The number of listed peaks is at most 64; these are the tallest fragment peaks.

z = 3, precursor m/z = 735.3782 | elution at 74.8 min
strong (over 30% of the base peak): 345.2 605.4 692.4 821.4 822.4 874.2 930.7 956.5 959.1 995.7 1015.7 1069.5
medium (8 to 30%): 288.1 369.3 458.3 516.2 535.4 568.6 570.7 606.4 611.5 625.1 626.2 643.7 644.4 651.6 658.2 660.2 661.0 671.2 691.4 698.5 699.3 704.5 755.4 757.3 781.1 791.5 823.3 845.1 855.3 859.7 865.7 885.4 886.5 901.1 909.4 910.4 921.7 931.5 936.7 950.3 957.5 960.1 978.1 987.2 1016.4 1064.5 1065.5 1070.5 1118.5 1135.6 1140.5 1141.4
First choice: DVTAEQLQALANESEFLGLR (very strong)
Molecular formula: C95H154N26O34; Calculated mass: 2203.1121 Da; Bonds covered: 15 of 19; Organism: Trypanosoma cruzi; Stretches of unproven order: D1-V2, T3-A4, N12-E13, S14-E15
Labelled peaks: y2 at 288.1, y3 at 345.2, y4 at 458.3, y5 at 605.4, y7 at 821.4, y9 at 1064.5, y10 at 1135.6, y10^2 at 568.6, y11^2 at 625.1, y14^2 at 781.1, y15^2 at 845.1, y16^2 at 909.4, y18^2 at 995.7, b5 at 516.2, b6 at 644.4, b7 at 757.3, b8 at 885.4, b9 at 956.5, b10 at 1069.5, b10^2 at 535.4, b13^2 at 692.4, b16^2 at 874.2, b17^2 at 930.7, b18^2 at 959.1, b19^2 at 1015.7, y10-NH3 at 1118.5, b15-H2O^2 at 791.5, y5 iso1 at 606.4, y7 iso1 at 822.4, b8 iso1 at 886.5, b9 iso1 at 957.5, y9 iso1 at 1065.5, b10 iso1 at 1070.5

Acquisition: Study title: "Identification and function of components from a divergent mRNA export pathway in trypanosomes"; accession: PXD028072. Sample source (organism): Trypanosoma cruzi Dm28c. Affinity-purified proteins were run into 4–12% NuPAGE gel, silver-stained, excised and digested in-gel with trypsin; peptides were analysed by nano LC-MS/MS on C18 with an Orbitrap (data-dependent CID). Recorded for this sample: strain: Dm28c; genotype: wild type. The enzyme used for digestion was trypsin. Measured on LTQ Orbitrap XL ETD. Fragment tolerance: 0.5 m/z.